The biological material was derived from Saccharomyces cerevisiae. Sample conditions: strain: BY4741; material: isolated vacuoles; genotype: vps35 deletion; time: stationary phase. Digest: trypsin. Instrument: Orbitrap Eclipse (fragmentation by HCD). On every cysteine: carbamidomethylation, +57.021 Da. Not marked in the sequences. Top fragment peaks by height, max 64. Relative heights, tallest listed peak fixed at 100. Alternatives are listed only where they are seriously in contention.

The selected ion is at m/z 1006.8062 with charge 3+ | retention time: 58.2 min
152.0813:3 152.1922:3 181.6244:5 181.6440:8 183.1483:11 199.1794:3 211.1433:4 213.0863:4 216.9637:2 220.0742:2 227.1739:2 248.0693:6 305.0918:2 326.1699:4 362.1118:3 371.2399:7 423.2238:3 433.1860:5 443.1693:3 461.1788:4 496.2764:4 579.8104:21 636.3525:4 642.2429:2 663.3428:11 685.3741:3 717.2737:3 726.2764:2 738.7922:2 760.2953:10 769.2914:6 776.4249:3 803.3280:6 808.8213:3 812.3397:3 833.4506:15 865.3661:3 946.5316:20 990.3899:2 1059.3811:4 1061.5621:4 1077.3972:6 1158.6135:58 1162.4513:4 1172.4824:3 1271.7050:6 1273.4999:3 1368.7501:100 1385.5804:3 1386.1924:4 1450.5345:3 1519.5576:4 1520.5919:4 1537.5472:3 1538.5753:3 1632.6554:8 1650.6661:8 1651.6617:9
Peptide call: SCGGVFCQEHSSNSIPLPDLGIYEPVR, very high, 99%
Modified residues: only the fixed ones | Molecular formula: C130H200N36O43S2 | Theoretical neutral mass: 3017.4011 Da | Precursor mass error: -1.4 ppm | Intensity explained: 82% | Cleavages seen: 16 of 26 | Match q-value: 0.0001 | Source protein: Vacuolar protein sorting-associated protein 27 (VPS27, P40343) | Residues: 194-220 | Organism: Saccharomyces cerevisiae
Peak identities:
  1368.7501 y(12)
  1158.6135 y(10)
  579.8104 y(10)++
  946.5316 y(8)
  833.4506 y(7)
  663.3428 y(5)
  183.1483 internal-IP-CO
  760.2953 b(14)-H2O++
  1651.6617 b(15) iso1
  1650.6661 b(15)
  1632.6554 b(15)-H2O
  371.2399 y(3)
  248.0693 b(2)
  769.2914 b(14)++
  1271.7050 y(11)
  433.1860 a(5)
  326.1699 internal-LPD
  1162.4513 b(10)
  213.0863 internal-PD
  636.3525 y(11)++
  211.1433 internal-IP
  1386.1924 y(25)++
  496.2764 internal-PDLGI
  461.1788 b(5)
  1061.5621 y(9)
  1519.5576 b(14)-H2O
  1450.5345 b(13)
  443.1693 b(5)-H2O
  776.4249 y(6)
  865.3661 b(16)-H2O++
  362.1118 b(4)
  423.2238 internal-PLPD
  220.0742 a(2)
  305.0918 b(3)